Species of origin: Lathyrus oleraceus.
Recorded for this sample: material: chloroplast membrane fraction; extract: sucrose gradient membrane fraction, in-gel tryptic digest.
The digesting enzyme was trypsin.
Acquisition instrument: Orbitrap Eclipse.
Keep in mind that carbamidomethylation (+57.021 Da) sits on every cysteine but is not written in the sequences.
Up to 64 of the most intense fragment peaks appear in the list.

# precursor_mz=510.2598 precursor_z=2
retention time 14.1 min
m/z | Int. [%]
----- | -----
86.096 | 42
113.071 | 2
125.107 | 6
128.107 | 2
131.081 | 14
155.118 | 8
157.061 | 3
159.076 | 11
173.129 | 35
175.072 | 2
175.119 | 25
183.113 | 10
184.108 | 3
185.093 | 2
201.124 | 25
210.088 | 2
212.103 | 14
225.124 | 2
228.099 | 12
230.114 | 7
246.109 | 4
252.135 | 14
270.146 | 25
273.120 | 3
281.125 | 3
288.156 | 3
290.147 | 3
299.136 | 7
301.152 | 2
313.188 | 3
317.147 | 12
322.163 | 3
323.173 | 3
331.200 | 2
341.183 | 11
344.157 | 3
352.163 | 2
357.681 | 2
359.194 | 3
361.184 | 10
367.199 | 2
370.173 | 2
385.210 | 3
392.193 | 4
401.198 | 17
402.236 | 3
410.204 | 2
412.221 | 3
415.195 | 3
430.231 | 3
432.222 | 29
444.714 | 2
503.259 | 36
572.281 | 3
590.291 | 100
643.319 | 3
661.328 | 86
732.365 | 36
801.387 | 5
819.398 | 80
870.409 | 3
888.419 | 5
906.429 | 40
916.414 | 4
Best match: LSSAASAAADR
Est. probability: 99%
Mods: none | Molecular formula: C40H70N14O17 | Monoisotopic mass: 1018.5043 Da | Error: +0.7 ppm | Backbone bonds with an ion: 10 of 10 | Source protein: Uncharacterized protein (KIW84_074711, A0A9D4VRY9) | Residues: 119-129 | Taxon: Pisum sativum | Neutral mass: 1018.505 Da | Stretches of unproven order: none
Peaks accounted for:
y1 +R	175.119
y2 +D	290.147
y3 +A	361.184
y4 +A	432.222
y5 +A	503.259
y5^2+	252.135
y6 +S	590.291
y7 +A	661.328
y8 +A	732.365
y9 +S	819.398
y9^2+	410.204
y10 +S	906.429
b2 +LS	201.124
b3 +S	288.156
b4 +A	359.194
b5 +A	430.231
y2-NH3	273.120
y3-NH3	344.157
y4-NH3	415.195
y6-H2O	572.281
y7-H2O	643.319
y7-H2O^2+	322.163
y8-H2O^2+	357.681
y9-H2O	801.387
y9-H2O^2+	401.198
y10-H2O	888.419
y10-H2O^2+	444.714
b2-H2O	183.113
b3-H2O	270.146
b4-H2O	341.183
b5-H2O	412.221
a2	173.129
a4	331.200
a5	402.236
internal SA-CO	131.081
internal SS-H2O	157.061
internal SA	159.076
internal SS	175.072
internal SAA-H2O	212.103
internal SSA-H2O	228.099
internal SAA	230.114
internal SSA	246.109
internal AASA	301.152
internal SSAA	317.147
Imm-L/I	86.096